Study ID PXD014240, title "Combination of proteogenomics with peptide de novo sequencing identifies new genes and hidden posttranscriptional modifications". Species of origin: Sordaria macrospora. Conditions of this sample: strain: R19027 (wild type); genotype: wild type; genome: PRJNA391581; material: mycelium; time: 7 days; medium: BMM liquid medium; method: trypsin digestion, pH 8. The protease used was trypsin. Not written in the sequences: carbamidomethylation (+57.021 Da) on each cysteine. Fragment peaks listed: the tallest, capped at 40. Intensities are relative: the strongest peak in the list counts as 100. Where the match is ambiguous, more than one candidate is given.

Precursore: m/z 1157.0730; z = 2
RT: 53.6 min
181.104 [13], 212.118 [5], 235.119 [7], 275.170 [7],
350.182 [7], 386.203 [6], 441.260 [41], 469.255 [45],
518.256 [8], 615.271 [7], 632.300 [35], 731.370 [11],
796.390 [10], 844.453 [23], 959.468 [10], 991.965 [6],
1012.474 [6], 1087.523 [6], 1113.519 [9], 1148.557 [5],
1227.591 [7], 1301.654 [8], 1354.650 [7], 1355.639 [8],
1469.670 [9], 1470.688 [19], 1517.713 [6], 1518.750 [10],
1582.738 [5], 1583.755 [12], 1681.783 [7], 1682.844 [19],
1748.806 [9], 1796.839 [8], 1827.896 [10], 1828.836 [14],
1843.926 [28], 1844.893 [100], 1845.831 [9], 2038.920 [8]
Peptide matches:
1. FLAHPTESETLQDLVNNEQK (0.99)
Mods: none; Elemental formula: C100H157N27O36; Calculated mass: 2312.1285 Da; Mass error: +1.3 ppm; Organism: Sordaria macrospora; Measured neutral mass: 2312.131 Da; Residues whose order the peaks leave open: F1-H4, P5-E7, S8-E9, N17-E18, Q19-K20
Peak assignments:
235.12: int(HP)
275.17: y2
386.20: y3-H2O
441.26: a4
469.26: b4
518.26: y4
615.27: y5-NH3
632.30: y5
731.37: y6
796.39: b7
844.45: y7
959.47: y8
1012.47: b9
1087.52: y9
1113.52: b10
1148.56: p-NH3^2
1301.65: y11
1354.65: b12
1469.67: b13
1827.90: y16-NH3
1844.89: y16